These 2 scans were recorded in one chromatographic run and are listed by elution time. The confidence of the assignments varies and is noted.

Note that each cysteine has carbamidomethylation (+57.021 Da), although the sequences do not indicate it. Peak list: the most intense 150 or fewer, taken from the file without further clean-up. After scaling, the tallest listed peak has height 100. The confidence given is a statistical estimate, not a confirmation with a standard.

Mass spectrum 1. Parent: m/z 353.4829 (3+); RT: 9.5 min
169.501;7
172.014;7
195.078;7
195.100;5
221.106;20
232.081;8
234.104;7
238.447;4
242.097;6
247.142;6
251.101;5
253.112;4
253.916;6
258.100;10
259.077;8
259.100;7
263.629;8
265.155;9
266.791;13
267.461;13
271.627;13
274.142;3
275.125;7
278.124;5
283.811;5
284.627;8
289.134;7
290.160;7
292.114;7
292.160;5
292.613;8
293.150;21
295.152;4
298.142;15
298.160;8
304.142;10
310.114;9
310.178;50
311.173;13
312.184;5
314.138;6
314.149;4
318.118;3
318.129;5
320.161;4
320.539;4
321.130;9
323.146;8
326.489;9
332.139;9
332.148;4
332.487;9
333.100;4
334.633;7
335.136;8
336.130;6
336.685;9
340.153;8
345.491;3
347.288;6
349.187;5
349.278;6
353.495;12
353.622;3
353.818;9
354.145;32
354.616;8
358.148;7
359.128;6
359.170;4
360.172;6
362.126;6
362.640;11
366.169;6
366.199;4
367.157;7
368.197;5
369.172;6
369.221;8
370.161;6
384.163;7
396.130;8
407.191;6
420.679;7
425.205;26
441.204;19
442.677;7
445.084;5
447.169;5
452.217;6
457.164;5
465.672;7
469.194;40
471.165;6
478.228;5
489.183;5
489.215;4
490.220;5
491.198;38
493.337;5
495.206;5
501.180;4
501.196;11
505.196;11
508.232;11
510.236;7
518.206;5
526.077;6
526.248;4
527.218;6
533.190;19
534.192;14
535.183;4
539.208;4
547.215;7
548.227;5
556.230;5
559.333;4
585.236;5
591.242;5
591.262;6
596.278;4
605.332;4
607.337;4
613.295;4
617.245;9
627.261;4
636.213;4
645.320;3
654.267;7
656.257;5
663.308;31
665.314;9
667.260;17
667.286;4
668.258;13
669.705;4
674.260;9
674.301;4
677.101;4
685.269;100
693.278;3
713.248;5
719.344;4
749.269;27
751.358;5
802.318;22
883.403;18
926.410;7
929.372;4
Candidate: (pyro)-QM(ox)HHTDYK (confidence 0.95)
Elemental formula: C45H63N13O15S
Precursor neutral mass: 1057.427 Da
Order not shown by the fragments: Q1-M2, Y7-K8
Assignments: 195.078 (b2-CH4SO), 259.077 (b2), 263.629 (y4^2), 267.461 (y6^3), 293.150 (y2-NH3), 310.178 (y2), 396.130 (b3), 407.191 (y3-H2O), 425.205 (y3), 469.194 (b4-CH4SO), 505.196 (a4), 508.232 (y4-H2O), 526.248 (y4), 533.190 (b4), 534.192 (b4 M+1), 663.308 (y5), 685.269 (b6-CH4SO), 749.269 (b6), 883.403 (y7-CH4SO)

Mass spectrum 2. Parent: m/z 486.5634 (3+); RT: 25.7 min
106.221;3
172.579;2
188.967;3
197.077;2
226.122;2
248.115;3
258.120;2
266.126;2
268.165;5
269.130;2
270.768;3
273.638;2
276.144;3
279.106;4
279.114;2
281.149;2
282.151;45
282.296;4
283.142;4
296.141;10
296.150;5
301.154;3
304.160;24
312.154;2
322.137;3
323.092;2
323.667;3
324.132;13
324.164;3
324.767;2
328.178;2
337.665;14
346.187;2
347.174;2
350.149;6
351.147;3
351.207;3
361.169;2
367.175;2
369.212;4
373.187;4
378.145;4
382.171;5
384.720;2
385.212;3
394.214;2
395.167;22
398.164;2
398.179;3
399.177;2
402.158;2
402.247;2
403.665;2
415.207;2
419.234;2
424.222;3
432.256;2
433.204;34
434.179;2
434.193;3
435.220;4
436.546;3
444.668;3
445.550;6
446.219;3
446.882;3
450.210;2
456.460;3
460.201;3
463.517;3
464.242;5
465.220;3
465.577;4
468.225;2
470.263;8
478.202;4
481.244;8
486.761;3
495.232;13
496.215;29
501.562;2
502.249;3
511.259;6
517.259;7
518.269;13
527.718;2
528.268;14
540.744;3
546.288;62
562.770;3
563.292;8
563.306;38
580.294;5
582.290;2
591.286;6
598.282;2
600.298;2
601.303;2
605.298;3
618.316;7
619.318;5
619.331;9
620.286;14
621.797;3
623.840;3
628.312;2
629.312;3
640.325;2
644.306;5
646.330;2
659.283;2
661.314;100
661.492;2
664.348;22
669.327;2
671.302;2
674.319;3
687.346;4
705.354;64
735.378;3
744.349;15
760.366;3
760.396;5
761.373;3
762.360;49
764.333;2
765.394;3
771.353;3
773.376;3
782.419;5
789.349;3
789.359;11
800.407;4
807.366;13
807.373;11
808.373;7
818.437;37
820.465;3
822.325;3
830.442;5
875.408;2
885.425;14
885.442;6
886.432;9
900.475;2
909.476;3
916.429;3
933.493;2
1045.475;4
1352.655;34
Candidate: none found
Precursor neutral mass: 1456.668 Da

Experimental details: This one is from Homo sapiens. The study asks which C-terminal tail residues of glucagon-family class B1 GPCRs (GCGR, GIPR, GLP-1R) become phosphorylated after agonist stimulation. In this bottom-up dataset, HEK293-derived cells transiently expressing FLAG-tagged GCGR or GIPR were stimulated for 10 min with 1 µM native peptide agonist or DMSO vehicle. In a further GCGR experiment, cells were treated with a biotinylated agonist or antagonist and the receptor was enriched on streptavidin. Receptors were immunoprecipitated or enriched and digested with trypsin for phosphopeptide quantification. Sample conditions: strain: FreeStyle 293-F; material: cells; treatment: vehicle (DMSO); time: 10 min. Proteolytic enzyme: trypsin.